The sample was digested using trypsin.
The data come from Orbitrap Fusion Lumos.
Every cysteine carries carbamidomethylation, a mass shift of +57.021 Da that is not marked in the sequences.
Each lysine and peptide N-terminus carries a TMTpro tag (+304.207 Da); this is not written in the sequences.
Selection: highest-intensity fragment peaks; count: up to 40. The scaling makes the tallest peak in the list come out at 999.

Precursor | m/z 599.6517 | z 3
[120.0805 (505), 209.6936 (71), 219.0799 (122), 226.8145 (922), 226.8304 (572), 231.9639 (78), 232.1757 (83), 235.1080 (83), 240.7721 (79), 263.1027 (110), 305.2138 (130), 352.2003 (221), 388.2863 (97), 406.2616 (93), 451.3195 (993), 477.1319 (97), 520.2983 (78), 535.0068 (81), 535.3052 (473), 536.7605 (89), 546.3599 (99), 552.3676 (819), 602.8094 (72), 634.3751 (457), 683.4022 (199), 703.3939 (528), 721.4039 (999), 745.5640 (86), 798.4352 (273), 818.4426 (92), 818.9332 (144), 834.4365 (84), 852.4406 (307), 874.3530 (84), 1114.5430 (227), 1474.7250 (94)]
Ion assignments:
ion	m/z
y1	451.3195
y2	552.3676
y3	683.4022
y4	798.4352
b1	406.2616
b2	535.3052
b3	634.3751
b4	721.4039
b5	852.4406
b7	1114.5430
b4-H2O	703.3939
b5-H2O	834.4365
internal-SM	219.0799
internal-FD-CO	235.1080
internal-FD	263.1027
imm. F	120.0805
intact tag	305.2138
Interpretation: TQ(deam)VSMFDMTK
Posterior probability: 99%
Modifications: deamidation on Q2 | Molecular formula: C66[13C]14H131N13[15N]4O24S2 | Error: -0.7 ppm | Matched intensity: 67% | Bonds covered: 9 of 9 | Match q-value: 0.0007 | Organism: Bdellovibrio bacteriovorus